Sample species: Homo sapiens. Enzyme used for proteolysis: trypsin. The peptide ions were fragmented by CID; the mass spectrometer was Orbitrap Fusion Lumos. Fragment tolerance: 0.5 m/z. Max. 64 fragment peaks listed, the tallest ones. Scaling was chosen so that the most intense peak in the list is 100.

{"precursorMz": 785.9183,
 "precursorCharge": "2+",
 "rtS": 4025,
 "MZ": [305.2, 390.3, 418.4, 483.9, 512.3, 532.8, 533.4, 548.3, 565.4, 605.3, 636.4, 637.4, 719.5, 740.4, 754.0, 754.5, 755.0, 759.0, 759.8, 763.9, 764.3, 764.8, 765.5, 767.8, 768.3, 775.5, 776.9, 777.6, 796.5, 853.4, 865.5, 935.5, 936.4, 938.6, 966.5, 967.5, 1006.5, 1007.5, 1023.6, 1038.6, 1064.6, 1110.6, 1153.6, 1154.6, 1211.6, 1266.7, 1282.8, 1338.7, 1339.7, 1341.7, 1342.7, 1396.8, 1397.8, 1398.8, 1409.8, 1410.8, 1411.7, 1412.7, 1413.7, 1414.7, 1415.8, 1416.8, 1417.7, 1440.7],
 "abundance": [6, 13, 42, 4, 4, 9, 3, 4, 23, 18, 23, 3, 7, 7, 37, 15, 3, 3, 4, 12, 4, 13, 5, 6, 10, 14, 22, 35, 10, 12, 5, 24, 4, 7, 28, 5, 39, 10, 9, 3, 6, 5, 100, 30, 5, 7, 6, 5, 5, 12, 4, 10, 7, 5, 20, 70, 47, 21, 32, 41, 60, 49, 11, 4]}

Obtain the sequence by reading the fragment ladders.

The precursor is at m/z 785.9183, its charge is 2+, and its neutral mass is 1569.822 Da.

The y series is read from the C-terminus and starts from water plus a proton (19.018):
y(n) 548.3: +529.3 = a gap, perhaps K(+304.21) + P
y(n) 605.3: +57.0 = G
y(n) 775.5: +170.2 = a gap, perhaps A + V, or G + L/I
y(n) 935.5: +160.0 = C(+57.02)
y(n) 1006.5: +71.0 = A
y(n) 1153.6: +147.1 = F
What is left from the last y ion to MH+: 417.2 = L/I with the terminal +304.21

Start at 1.007 (a proton) and follow the b series from the N-terminus:
b1 418.4: +417.4 = L/I with the terminal +304.21
b2 565.4: +147.0 = F
b3 636.4: +71.0 = A
b4 796.5: +160.1 = C(+57.02)
b5 853.4: +56.9 = G
b6 966.5: +113.1 = L/I
b7 1023.6: +57.1 = G
b8 1110.6: +87.0 = S
b9 1211.6: +101.0 = T
b10 1282.8: +71.2 = A
b11 1396.8: +114.0 = N
Last b ion to MH+ minus water: 156.0 = R

The peptide matched here is [+304.2071]-LFAC[+57.0215]GIGSTANR; its mass is calculated as 1569.826 Da. These steps cannot tell L from I.

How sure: 0.99
Ion assignments: y5 = 548.3; y6 = 605.3; y8 = 775.5; y9 = 935.5; y10 = 1006.5; y11 = 1153.6; b1 = 418.4; b2 = 565.4; b3 = 636.4; b4 = 796.5; b5 = 853.4; b6 = 966.5; b7 = 1023.6; b8 = 1110.6; b9 = 1211.6; b10 = 1282.8; b11 = 1396.8; a1 = 390.3; a6 = 938.6; precursor-H2O^2+ = 776.9; b3 isotope = 637.4; y9 isotope = 936.4; b6 isotope = 967.5; y10 isotope = 1007.5; y11 isotope = 1154.6; b11 isotope = 1397.8